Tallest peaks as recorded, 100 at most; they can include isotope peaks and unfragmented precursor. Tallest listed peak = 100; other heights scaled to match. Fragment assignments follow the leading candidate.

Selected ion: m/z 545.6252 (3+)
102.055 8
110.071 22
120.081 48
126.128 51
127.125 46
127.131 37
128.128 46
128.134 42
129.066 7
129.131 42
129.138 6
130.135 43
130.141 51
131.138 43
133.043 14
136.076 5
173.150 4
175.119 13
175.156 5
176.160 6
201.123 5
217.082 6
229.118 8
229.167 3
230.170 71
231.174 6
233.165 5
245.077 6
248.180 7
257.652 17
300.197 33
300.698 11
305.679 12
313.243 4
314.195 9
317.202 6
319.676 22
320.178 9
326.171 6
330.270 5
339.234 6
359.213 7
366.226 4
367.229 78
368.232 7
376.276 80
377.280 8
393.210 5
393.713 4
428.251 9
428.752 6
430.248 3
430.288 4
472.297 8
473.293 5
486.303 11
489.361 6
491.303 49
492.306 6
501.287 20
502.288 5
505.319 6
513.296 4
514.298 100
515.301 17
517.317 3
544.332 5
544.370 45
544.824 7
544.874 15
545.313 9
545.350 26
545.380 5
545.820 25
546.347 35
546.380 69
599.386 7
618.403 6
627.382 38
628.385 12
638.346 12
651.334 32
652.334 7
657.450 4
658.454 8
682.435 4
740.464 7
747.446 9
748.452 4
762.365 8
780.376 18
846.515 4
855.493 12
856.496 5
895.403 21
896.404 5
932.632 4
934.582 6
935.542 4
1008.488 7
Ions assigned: 376.28: y1 +K(tmt), 491.30: y2 +D, 651.33: y3 +C(cam), 326.17: y3²⁺, 780.38: y4 +E, 895.40: y5 +D, 1008.49: y6 +L, 367.23: b1 +(tmt)-H, 514.30: b2 +F, 257.65: b2²⁺, 627.38: b3 +I, 314.20: b3²⁺, 740.46: b4 +L, 855.49: b5 +D, 428.25: b5²⁺, 473.29: y2-H2O, 762.37: y4-H2O, 339.23: a1, 486.30: a2, 599.39: a3, 201.12: internal LD-CO, 217.08: internal DE-CO, 229.12: internal LD, 245.08: internal DE, 102.06: E immonium, 110.07: H immonium, 120.08: F immonium, 133.04: C(cam) immonium, 230.17: whole tag, 126.13: reporter, 127.13: reporter, 127.13: reporter, 128.13: reporter, 128.13: reporter, 129.13: reporter, 129.14: reporter, 130.14: reporter, 130.14: reporter, 131.14: reporter, 231.17: whole tag iso1, 368.23: b1 iso1, 377.28: y1 iso1, 428.75: b5²⁺ iso1, 492.31: y2 iso1, 515.30: b2 iso1, 628.39: b3 iso1, 652.33: y3 iso1, 856.50: b5 iso1, 896.40: y5 iso1
Possible identities:
1. (tmt)-HFILDEC(cam)DK(tmt): near certain, 99%
Modifications: a TMT 6/10/11-plex tag on the N-terminus, carbamidomethylation on C7 and a TMT 6/10/11-plex tag on K9
Calculated mass: 1633.8540 Da
Precursor error: -0.1 ppm
Intensity explained: 69%
Bond coverage: 8 of 8
Taxon: Rattus norvegicus
Order taken from the database: none

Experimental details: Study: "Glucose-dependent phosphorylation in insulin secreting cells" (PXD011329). Origin (species): Rattus norvegicus. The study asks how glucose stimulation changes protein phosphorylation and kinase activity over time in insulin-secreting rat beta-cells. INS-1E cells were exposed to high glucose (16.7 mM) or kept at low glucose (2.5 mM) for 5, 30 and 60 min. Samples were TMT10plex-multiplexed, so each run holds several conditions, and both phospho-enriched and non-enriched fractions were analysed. RIPA lysis, TCEP reduction, iodoacetamide alkylation, methanol/chloroform precipitation, trypsin/LysC digestion, TMT10plex labelling and pooling, TiO2 phosphopeptide enrichment; nano RP-LC MS/MS on an LTQ Orbitrap Elite with C18 PepMap columns. Recorded for this sample: strain: INS-1E; material: cell lysate; medium: Krebs-Ringer bicarbonate HEPES buffer; multiplexed conditions: high glucose 16.7 mM and low glucose 2.5 mM at 5, 30 and 60 min. Protease: trypsin. These spectra were measured on LTQ Orbitrap Elite.